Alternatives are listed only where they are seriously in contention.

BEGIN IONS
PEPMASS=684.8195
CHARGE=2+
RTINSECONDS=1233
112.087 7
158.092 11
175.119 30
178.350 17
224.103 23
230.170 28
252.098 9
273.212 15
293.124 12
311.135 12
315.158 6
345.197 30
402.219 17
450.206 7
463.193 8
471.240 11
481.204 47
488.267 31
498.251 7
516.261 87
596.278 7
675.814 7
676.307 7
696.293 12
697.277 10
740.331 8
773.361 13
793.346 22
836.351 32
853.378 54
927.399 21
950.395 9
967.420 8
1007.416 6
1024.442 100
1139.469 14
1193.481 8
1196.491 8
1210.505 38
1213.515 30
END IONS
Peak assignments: no assignments
Peptide call: no reliable match

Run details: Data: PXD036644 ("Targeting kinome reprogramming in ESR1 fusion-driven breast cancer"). Species in the dataset: Homo sapiens and Mus musculus. Sample conditions: material: patient-derived xenograft tumor; clinical group: ER-positive breast cancer; fraction: 05. Proteolysis: trypsin. Spectra were acquired by HCD fragmentation; the instrument was LTQ Orbitrap.